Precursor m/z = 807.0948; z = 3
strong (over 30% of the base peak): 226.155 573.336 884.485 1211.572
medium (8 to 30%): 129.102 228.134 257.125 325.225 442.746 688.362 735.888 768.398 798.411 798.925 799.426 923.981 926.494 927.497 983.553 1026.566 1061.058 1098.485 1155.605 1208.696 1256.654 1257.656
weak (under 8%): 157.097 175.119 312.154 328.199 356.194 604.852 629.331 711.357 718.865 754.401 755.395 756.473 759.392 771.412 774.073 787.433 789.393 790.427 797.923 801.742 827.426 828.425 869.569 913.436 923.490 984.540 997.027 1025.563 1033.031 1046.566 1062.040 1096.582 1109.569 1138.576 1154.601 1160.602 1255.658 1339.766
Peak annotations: 129.102 [a(2)], 157.097 [b(2)], 175.119 [y(1)], 226.155 [int. PK], 228.134 [b(3)], 257.125 [int. GAAG], 312.154 [int. PVD], 325.225 [int. PKV], 328.199 [a(5)], 356.194 [b(5)], 442.746 [y(8) 2+], 573.336 [y(5)], 604.852 [y(11) 2+], 688.362 [y(6)], 711.357 [b(8)], 718.865 [b(14) 2+], 759.392 [b(15)-H2O 2+], 768.398 [b(15) 2+], 774.073 [y(22) 3+], 787.433 [y(7)], 884.485 [y(8)], 923.490 [y(16) 2+], 983.553 [y(9)], 997.027 [y(17) 2+], 1061.058 [y(19) 2+], 1096.582 [y(20) 2+], 1098.485 [b(11)], 1160.602 [y(22) 2+], 1208.696 [y(11)], 1211.572 [b(12)]
Best match: VGAAGAFHEEELPKVPVDPTSLR, almost certain
Monoisotopic mass: 2418.2543 Da
Explained intensity: 66%
Bond coverage: 16 of 22
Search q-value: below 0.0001
Precursor neutral mass: 2418.263 Da

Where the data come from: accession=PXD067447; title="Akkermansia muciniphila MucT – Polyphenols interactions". The biological source of the sample is Akkermansia muciniphila ATCC BAA-835. Sample details: strain: MucT (ATCC BAA-835); material: cells; medium: basal medium; treatment: vehicle control; time: 21 h. Protein cleavage by trypsin. Instrument: Orbitrap Exploris 480 (fragmentation by HCD).